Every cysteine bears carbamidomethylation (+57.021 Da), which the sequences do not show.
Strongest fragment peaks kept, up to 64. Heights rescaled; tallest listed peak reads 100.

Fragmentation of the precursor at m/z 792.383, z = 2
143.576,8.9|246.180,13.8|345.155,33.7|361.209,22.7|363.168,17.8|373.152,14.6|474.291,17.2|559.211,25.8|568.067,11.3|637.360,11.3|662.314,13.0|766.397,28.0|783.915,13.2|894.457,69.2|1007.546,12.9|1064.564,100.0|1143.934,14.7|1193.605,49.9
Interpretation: EGGFEGIQEYLDVK
Certainty: 99%
PTMs: none | Matched intensity: 76% | Bond coverage: 9 of 13 | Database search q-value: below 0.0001 | Measured neutral mass: 1582.751 Da | Stretches of unproven order: E1-F4, V13-K14
Peak labels: 246.180: y(2) | 361.209: y(3) | 373.152: b(4)-H2O | 474.291: y(4) | 559.211: b(6)-H2O | 637.360: y(5) | 766.397: y(6) | 894.457: y(7) | 1007.546: y(8) | 1064.564: y(9) | 1193.605: y(10)

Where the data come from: Taxonomy: Ferrimicrobium acidiphilum DSM 19497. Sample details: strain: DSM 19497; material: cells. Proteolytic enzyme: trypsin. MS2 spectra: HCD, acquired on Orbitrap Fusion.